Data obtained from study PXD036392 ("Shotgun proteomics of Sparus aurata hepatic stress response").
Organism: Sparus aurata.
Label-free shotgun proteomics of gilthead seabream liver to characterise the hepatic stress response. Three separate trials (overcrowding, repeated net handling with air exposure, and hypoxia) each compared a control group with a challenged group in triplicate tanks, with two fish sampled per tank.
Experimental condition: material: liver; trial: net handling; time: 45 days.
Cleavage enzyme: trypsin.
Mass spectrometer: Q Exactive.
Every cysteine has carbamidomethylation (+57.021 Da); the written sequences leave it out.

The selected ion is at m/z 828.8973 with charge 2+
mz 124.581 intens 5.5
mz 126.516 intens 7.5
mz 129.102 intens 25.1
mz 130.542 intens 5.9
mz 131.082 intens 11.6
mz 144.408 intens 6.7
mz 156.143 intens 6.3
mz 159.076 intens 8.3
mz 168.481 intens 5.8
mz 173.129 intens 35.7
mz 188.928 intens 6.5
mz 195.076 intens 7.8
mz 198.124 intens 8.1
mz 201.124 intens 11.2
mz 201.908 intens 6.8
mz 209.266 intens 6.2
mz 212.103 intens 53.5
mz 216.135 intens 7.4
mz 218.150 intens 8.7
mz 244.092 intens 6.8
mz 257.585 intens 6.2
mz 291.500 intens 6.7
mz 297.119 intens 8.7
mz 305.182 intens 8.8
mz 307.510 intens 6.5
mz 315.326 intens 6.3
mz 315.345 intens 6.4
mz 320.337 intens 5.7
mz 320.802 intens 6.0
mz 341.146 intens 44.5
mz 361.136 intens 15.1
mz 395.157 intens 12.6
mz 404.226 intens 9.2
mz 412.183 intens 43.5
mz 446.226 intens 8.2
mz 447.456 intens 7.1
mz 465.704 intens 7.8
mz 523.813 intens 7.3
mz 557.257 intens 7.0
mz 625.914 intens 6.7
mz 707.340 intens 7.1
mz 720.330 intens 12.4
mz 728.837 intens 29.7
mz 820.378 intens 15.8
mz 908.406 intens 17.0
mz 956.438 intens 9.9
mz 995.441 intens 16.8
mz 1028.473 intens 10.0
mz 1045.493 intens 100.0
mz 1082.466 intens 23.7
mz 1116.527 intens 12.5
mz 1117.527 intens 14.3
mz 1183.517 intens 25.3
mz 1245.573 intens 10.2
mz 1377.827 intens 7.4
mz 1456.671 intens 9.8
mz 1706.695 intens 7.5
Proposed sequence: TVPNEAPQTNGNESKA - probable, 90%
Molecular formula: C67H109N21O28 | Monoisotopic mass: 1655.7751 Da | Precursor error: +3.0 ppm | Bond coverage: 7 of 15 | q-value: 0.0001 | Precursor neutral mass: 1655.780 Da | Order not shown by the fragments: T1-V2, P3-N4, P7-Q8, T9-E13, K15-A16
Identified fragments:
1045.493,y(10)
341.146,internal PNE
412.183,internal PNEA
173.129,a(2)
728.837,y(14)^2
820.378,y(8)
1117.527,y(11) M+1
1116.527,y(11)
720.330,y(14)-17^2
201.124,b(2)
1245.573,y(12)
1028.473,y(10)-17
1456.671,y(14)
305.182,y(3)
218.150,y(2)